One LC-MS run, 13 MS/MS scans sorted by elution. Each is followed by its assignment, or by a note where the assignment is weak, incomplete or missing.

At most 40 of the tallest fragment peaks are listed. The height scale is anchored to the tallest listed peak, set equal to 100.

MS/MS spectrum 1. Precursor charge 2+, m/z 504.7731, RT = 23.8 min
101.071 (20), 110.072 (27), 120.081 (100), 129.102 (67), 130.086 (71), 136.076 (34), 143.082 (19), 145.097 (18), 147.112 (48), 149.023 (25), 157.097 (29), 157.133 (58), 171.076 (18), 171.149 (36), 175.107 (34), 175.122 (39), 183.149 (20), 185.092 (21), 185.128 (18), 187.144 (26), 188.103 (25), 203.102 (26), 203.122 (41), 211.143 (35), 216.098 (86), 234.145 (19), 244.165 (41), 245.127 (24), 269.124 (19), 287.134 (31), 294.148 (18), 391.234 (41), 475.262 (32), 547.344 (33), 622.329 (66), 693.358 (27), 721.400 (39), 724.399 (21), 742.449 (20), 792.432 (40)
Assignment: NTAVFGGVSR selected as M+1, 90%
Bond coverage: 4 of 9
Residues whose order the peaks leave open: N1-T2, G6-R10
Explained peaks: 120.081 is imm F, 188.103 is a2, 216.098 is b2, 245.127 is y2-NH3, 269.124 is b3-H2O, 287.134 is b3, 475.262 is y5, 622.329 is y6, 721.400 is y7, 792.432 is y8

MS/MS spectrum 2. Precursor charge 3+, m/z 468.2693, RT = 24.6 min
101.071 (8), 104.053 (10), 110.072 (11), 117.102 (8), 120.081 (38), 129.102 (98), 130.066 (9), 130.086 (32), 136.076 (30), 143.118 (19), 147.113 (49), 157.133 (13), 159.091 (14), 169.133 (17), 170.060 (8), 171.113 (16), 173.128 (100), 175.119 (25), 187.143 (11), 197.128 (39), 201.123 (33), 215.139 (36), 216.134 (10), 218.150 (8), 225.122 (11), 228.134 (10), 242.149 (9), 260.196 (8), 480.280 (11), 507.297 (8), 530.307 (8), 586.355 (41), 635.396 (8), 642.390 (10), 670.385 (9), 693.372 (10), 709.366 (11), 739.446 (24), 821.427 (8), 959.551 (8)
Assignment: ELSLTGSKPGATIK selected as M+1, 90%
Bond coverage: 4 of 13
Residues whose order the peaks leave open: E1-L4, T5-K8, P9-T12
Explained peaks: 129.102 is y1-H2O, 130.086 is y1-NH3, 147.113 is y1, 215.139 is a2, 225.122 is b2-H2O, 260.196 is y2, 480.280 is y10²⁺, 586.355 is y6, 959.551 is y10

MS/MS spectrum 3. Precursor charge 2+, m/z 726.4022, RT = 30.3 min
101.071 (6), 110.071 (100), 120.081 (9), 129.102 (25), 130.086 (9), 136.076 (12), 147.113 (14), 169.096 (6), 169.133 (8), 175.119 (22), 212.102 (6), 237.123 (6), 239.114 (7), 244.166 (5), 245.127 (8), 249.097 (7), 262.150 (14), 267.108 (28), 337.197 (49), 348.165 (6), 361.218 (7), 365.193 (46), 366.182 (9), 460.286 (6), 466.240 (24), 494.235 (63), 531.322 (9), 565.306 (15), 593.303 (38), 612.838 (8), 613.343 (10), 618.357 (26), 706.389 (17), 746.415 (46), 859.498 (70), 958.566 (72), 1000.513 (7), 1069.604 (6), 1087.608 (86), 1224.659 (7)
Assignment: GGLHEVIQSAVVSR, 75%
Explained peaks: 101.071 is imm Q, 110.071 is imm H, 175.119 is y1, 239.114 is int. HE-CO, 245.127 is y2-NH3, 249.097 is int. HE-H2O, 262.150 is y2, 267.108 is int. HE, 337.197 is a4, 361.218 is y3, 365.193 is b4, 460.286 is y4, 466.240 is a5, 494.235 is b5, 531.322 is y5, 565.306 is a6, 593.303 is b6, 612.838 is y11²⁺, 613.343 is y11²⁺+i, 618.357 is y6, 706.389 is b7, 746.415 is y7, 859.498 is y8, 958.566 is y9, 1069.604 is y10-H2O, 1087.608 is y10, 1224.659 is y11

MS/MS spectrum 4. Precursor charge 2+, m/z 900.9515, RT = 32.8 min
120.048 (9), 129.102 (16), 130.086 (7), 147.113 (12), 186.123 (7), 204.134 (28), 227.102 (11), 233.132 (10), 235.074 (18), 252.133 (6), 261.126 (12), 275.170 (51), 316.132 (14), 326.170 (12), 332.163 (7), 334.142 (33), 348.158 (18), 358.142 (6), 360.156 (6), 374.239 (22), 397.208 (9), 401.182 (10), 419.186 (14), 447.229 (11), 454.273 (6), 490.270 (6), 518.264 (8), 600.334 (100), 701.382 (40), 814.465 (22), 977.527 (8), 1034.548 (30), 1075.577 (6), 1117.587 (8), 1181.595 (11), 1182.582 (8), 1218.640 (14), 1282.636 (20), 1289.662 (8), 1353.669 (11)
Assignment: VSM(ox)LATMGYITPEVSGK selected as M+1, 90%
Bond coverage: 6 of 16
Residues whose order the peaks leave open: V1-M3, M7-S15
Explained peaks: 129.102 is y1-H2O, 130.086 is y1-NH3, 147.113 is y1, 186.123 is y2-H2O, 204.134 is y2, 316.132 is b3-H2O, 326.170 is int. PEV, 332.163 is int. M(ox)LA, 334.142 is b3, 348.158 is int. SM(ox)L, 447.229 is b4, 490.270 is a5, 518.264 is b5, 1181.595 is y11, 1282.636 is y12, 1353.669 is y13

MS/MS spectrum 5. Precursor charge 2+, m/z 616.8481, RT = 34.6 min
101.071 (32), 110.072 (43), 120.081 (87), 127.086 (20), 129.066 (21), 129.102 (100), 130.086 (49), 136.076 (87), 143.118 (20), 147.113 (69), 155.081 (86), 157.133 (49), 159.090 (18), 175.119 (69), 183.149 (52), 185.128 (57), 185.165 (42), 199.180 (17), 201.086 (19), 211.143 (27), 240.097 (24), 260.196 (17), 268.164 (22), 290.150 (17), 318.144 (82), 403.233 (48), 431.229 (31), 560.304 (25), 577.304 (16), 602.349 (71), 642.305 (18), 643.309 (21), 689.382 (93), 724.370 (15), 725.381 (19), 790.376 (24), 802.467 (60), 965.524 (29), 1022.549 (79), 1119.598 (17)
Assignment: LPGYLSPSTGLK, 75%
Explained peaks: 127.086 is int. PG-CO, 129.102 is y1-H2O, 130.086 is y1-NH3, 136.076 is imm Y, 147.113 is y1, 155.081 is int. PG, 183.149 is a2, 211.143 is b2, 260.196 is y2, 268.164 is b3, 318.144 is int. PGY, 403.233 is a4, 431.229 is b4, 560.304 is y11²⁺, 602.349 is y6, 689.382 is y7, 802.467 is y8, 965.524 is y9, 1022.549 is y10, 1119.598 is y11

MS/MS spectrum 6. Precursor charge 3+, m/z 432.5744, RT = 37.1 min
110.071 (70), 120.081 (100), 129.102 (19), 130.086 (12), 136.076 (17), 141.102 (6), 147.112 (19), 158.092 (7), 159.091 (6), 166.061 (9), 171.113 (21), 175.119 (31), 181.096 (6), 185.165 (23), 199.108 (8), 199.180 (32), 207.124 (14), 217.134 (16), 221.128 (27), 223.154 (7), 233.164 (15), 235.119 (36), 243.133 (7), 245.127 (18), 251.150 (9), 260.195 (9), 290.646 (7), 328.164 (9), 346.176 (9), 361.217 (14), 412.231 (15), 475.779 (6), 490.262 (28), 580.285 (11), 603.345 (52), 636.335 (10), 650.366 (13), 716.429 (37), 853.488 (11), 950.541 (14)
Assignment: PTFPHLLEVSR, 99%
Bond coverage: 8 of 10
Residues whose order the peaks leave open: P1-T2, V9-S10
Explained peaks: 110.071 is imm H, 120.081 is imm F, 158.092 is y1-NH3, 171.113 is a2, 175.119 is y1, 181.096 is b2-H2O, 199.108 is b2, 207.124 is int. PH-CO, 223.154 is int. HL-CO, 235.119 is int. PH, 243.133 is int. LE, 245.127 is y2-NH3, 251.150 is int. HL, 290.646 is b5²⁺, 328.164 is b3-H2O, 346.176 is b3, 361.217 is y3, 475.779 is y8²⁺, 490.262 is y4, 580.285 is b5, 603.345 is y5, 716.429 is y6, 853.488 is y7, 950.541 is y8

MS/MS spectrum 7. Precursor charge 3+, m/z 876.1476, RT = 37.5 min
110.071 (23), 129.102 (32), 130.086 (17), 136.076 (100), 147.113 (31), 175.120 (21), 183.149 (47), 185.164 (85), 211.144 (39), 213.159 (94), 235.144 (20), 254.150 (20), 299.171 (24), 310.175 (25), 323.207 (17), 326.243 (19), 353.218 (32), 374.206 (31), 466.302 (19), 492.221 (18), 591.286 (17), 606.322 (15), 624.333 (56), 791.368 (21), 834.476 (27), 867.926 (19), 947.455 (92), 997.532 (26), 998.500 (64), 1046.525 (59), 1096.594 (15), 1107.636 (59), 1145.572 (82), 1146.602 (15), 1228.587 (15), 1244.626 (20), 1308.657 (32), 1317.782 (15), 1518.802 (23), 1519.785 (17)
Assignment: VIISAPPKDSVPIYVVGVNHTEYK selected as M+1, 90%
Bond coverage: 9 of 23
Residues whose order the peaks leave open: V1-I2, S4-V11, P12-I13, Y14-V15, G17-V18, N19-E22
Explained peaks: 110.071 is imm H, 129.102 is y1-H2O, 130.086 is y1-NH3, 136.076 is imm Y, 147.113 is y1, 183.149 is int. PI-CO, 185.164 is a2, 211.144 is int. PI, 213.159 is b2, 310.175 is y2, 323.207 is int. PPK, 326.243 is b3, 374.206 is int. PIY, 466.302 is b5-H2O, 624.333 is int. PPKDSV, 791.368 is y6, 947.455 is y8, 1046.525 is y9, 1107.636 is b11, 1308.657 is y11, 1317.782 is b13, 1518.802 is y13

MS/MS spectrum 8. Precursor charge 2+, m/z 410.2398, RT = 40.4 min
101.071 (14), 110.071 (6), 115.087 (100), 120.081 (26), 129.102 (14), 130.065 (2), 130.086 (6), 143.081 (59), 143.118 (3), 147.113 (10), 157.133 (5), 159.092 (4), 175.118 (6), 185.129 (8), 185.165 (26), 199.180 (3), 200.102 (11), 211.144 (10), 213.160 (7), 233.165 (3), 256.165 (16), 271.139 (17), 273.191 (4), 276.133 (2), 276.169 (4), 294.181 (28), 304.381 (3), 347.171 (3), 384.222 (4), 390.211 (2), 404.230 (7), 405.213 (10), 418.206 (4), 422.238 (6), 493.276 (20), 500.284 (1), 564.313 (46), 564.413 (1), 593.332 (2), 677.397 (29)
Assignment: (carb)-VLAAQFK, 85%
Bond coverage: 6 of 6
Residues whose order the peaks leave open: none
Explained peaks: 101.071 is imm Q, 115.087 is a1, 120.081 is imm F, 129.102 is y1-H2O, 130.086 is y1-NH3, 143.081 is b1, 147.113 is y1, 157.133 is int. LA-CO, 185.129 is int. LA, 200.102 is int. AQ, 256.165 is b2, 271.139 is int. AAQ, 276.133 is int. QF, 276.169 is y2-H2O, 294.181 is y2, 347.171 is int. AQF, 384.222 is int. LAAQ, 404.230 is y3-H2O, 405.213 is y3-NH3, 418.206 is int. AAQF, 422.238 is y3, 493.276 is y4, 564.313 is y5, 677.397 is y6

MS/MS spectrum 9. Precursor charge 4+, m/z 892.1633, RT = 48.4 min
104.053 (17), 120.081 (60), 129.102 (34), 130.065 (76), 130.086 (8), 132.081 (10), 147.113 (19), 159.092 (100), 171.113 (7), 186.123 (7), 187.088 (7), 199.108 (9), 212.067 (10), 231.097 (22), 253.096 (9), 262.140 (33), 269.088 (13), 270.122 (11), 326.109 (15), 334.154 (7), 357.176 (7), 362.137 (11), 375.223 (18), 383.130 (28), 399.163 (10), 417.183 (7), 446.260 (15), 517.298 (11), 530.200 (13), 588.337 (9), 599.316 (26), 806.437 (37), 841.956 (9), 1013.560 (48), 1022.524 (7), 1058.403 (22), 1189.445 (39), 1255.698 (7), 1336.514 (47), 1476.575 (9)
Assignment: N(-nh3)NGGGFYNHNMFWTEMAPTGTGGKPSGALAAAIDK, 25%; or NN(-nh3)GGGFYNHNMFWTEMAPTGTGGKPSGALAAAIDK, 25%; or NNGGGFYNHN(-nh3)MFWTEMAPTGTGGKPSGALAAAIDK, 10%; or NNGGGFYN(-nh3)HNMFWTEMAPTGTGGKPSGALAAAIDK, 10%
Localization is not certain.
Explained peaks (top candidate): 104.053 is imm M, 120.081 is imm F, 129.102 is y1-H2O, 130.086 is y1-NH3, 147.113 is y1, 159.092 is imm W, 171.113 is int. PT-CO, 186.123 is int. GK, 199.108 is int. PT, 212.067 is b2, 231.097 is int. TE, 262.140 is y2, 269.088 is b3, 326.109 is b4, 334.154 is int. FW, 357.176 is int. PTGT, 362.137 is int. TEM, 375.223 is y3, 383.130 is b5, 446.260 is y4, 517.298 is y5, 530.200 is b6, 588.337 is y6, 806.437 is y18²⁺, 841.956 is y19²⁺, 1013.560 is y11, 1022.524 is y22²⁺, 1058.403 is b10, 1189.445 is b11, 1255.698 is y14, 1336.514 is b12

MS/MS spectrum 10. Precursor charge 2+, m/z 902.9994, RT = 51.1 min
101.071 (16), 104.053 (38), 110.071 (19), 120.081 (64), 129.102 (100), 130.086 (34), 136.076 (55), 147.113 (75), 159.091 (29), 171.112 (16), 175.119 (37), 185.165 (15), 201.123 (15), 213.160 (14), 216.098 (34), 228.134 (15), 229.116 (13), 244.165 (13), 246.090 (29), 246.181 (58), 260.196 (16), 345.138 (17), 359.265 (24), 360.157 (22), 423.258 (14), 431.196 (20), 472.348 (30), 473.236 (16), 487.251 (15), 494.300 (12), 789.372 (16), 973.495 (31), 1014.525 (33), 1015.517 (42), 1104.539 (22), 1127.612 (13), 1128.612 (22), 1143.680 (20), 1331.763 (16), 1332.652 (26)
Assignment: KGQESTGVVAM(ox)IDLLVK selected as M+1, 90%
Bond coverage: 5 of 16
Residues whose order the peaks leave open: K1-M11, I12-D13
Explained peaks: 101.071 is imm Q, 104.053 is imm M, 129.102 is y1-H2O, 130.086 is y1-NH3, 147.113 is y1, 246.181 is y2, 345.138 is int. QES, 359.265 is y3, 472.348 is y4, 1104.539 is b11, 1332.652 is b13

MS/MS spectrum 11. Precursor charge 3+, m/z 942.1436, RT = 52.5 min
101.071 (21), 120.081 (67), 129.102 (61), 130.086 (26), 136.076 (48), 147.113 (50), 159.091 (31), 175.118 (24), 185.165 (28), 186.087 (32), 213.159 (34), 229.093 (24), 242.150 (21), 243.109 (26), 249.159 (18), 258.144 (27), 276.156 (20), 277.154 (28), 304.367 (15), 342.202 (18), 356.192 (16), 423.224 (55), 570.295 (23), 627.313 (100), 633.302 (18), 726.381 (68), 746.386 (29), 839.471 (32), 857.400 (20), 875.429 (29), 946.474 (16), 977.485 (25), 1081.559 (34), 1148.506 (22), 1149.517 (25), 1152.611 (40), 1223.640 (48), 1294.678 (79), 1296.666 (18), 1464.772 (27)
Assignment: KM(ox)GAQTIEANNNAGIAAANQIVGFFEK selected as M+1, 95%
Bond coverage: 16 of 26
Residues whose order the peaks leave open: K1-T6, N10-A13, G14-I15, N19-Q20
Explained peaks: 101.071 is imm Q, 120.081 is imm F, 129.102 is y1-H2O, 130.086 is y1-NH3, 147.113 is y1, 185.165 is int. IV-CO, 186.087 is int. AN, 213.159 is int. IV, 229.093 is int. NN, 242.150 is int. QI, 243.109 is int. NQ, 258.144 is y2-H2O, 276.156 is y2, 356.192 is int. NQI, 423.224 is y3, 570.295 is y4, 627.313 is y5, 633.302 is b6, 726.381 is y6, 746.386 is b7, 839.471 is y7, 875.429 is b8, 946.474 is b9, 1081.559 is y9, 1152.611 is y10, 1223.640 is y11, 1294.678 is y12, 1464.772 is y14

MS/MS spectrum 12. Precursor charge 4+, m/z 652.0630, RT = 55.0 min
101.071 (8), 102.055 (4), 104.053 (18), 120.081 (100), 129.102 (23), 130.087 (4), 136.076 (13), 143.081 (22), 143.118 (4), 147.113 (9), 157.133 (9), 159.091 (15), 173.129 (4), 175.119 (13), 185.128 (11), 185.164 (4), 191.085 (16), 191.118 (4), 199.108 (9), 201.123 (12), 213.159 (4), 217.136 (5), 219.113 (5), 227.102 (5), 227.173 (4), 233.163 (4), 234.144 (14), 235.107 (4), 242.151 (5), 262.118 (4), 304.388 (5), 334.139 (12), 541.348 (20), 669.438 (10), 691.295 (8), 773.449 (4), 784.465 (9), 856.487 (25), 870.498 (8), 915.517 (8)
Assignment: SMPETTFDFNFLAGMMDKPGLVR selected as M+1, 55%
Explained peaks: 102.055 is imm E, 104.053 is imm M, 120.081 is imm F, 157.133 is int. LA-CO, 175.119 is y1, 185.128 is int. LA, 185.164 is int. LV-CO, 191.085 is a2, 199.108 is int. PE-CO, 213.159 is int. LV, 227.102 is int. PE, 242.151 is int. LAG, 262.118 is int. FN, 541.348 is y5, 669.438 is y6, 691.295 is int. PETTFD, 784.465 is y7, 915.517 is y8

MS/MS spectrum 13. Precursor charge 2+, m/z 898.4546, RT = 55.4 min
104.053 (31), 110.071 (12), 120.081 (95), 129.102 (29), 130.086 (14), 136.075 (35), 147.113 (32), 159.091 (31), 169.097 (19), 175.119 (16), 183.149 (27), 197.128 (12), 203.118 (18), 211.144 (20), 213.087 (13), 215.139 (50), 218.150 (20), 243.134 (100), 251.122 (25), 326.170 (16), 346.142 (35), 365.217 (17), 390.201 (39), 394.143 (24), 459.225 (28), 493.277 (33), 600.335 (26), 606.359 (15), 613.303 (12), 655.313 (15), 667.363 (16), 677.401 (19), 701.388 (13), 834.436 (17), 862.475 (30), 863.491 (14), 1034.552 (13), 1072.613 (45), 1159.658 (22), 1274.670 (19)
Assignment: LEFMDSPIGQAIGAFAK selected as M+1, 99%
Bond coverage: 11 of 16
Residues whose order the peaks leave open: L1-E2, D5-S6, P7-I8, G9-Q10, G13-A14
Explained peaks: 104.053 is imm M, 120.081 is imm F, 129.102 is y1-H2O, 130.086 is y1-NH3, 147.113 is y1, 183.149 is int. PI-CO, 211.144 is int. PI, 215.139 is a2, 218.150 is y2, 243.134 is b2, 365.217 is y3, 390.201 is b3, 394.143 is int. FMD, 493.277 is y5, 606.359 is y6, 677.401 is y7, 862.475 is y9, 1072.613 is y11, 1274.670 is y13

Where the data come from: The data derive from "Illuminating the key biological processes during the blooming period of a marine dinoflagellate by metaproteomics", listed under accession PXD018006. Sample source (organism): Prorocentrum donghaiense. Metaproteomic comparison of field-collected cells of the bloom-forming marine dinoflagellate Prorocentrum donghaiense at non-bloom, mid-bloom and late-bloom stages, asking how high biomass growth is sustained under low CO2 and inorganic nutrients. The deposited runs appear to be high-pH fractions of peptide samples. Digestion protease: trypsin. The measurements used Q Exactive HF as the mass spectrometer and HCD for fragmentation.